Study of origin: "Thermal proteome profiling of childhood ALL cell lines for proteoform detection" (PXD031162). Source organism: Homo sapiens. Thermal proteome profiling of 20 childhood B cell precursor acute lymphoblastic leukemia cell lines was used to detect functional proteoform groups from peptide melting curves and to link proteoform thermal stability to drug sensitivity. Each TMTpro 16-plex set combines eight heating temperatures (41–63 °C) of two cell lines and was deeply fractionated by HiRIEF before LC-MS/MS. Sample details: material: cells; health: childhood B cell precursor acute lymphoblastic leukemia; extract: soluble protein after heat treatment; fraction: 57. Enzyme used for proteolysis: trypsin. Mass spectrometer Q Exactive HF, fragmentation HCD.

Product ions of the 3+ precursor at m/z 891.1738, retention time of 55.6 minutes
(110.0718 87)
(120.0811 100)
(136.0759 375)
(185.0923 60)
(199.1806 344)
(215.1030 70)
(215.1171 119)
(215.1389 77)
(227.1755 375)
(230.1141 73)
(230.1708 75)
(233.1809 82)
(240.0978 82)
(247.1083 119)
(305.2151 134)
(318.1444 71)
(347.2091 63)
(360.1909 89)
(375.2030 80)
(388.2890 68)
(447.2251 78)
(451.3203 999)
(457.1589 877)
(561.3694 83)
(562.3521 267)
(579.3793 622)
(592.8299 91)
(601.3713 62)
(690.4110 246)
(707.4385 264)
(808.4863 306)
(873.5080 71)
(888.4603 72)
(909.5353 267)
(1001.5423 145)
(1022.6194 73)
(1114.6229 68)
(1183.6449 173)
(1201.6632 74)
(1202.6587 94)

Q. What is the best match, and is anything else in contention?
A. IILGGFSQGGALSLYTALTTQQK(+304.21)
Confidence in the match: secure

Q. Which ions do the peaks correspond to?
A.
* 451.3203 = y(1)+
* 579.3793 = y(2)+
* 136.0759 = immonium Y
* 227.1755 = b(2)+
* 199.1806 = a(2)+
* 808.4863 = y(4)+
* 562.3521 = y(2)-NH3+
* 909.5353 = y(5)+
* 707.4385 = y(3)+
* 690.4110 = y(3)-NH3+
* 1183.6449 = b(13)-H2O+
* 1001.5423 = b(11)+
* 305.2151 = whole tag
* 120.0811 = immonium F
* 1202.6587 = b(13)+ 13C
* 561.3694 = y(2)-H2O+
* 375.2030 = internal LGGF
* 215.1389 = internal LT
* 1201.6632 = b(13)+
* 230.1141 = internal TQ
* 1022.6194 = y(6)+
* 1114.6229 = b(12)+
* 601.3713 = b(6)+